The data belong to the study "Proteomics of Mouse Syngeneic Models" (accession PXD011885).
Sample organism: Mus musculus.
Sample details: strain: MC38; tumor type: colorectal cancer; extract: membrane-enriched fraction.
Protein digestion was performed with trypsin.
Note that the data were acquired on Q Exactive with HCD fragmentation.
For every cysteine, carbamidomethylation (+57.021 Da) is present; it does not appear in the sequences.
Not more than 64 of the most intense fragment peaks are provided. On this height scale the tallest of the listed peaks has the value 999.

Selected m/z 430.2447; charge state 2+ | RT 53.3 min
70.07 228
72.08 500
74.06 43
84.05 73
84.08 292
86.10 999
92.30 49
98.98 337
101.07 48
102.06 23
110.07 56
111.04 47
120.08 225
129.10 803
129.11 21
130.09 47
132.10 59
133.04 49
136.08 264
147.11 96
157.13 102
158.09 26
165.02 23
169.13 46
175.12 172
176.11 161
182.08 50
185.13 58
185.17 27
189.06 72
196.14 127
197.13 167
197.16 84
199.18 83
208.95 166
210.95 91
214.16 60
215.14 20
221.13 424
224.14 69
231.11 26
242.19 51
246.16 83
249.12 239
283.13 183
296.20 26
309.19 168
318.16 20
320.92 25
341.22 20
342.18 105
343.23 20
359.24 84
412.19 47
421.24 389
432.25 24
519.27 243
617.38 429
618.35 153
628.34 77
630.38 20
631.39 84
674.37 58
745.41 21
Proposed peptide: QLVCLAR, 0.99
Calculated mass: 858.4746 Da; Share of listed intensity explained: 34%; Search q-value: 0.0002; Residues the ladder does not order: Q1-L2
Labelled peaks: {"86.10": "L/I immonium", "72.08": "V immonium", "421.24": "p-H2O^2+", "519.27": "y4", "175.12": "y1", "618.35": "y5", "359.24": "y3", "246.16": "y2", "84.05": "Q-NH3 immonium", "224.14": "b2-H2O", "214.16": "a2", "133.04": "C(cam) immonium", "101.07": "a1", "158.09": "y1-NH3", "129.11": "R immonium", "341.22": "b3"}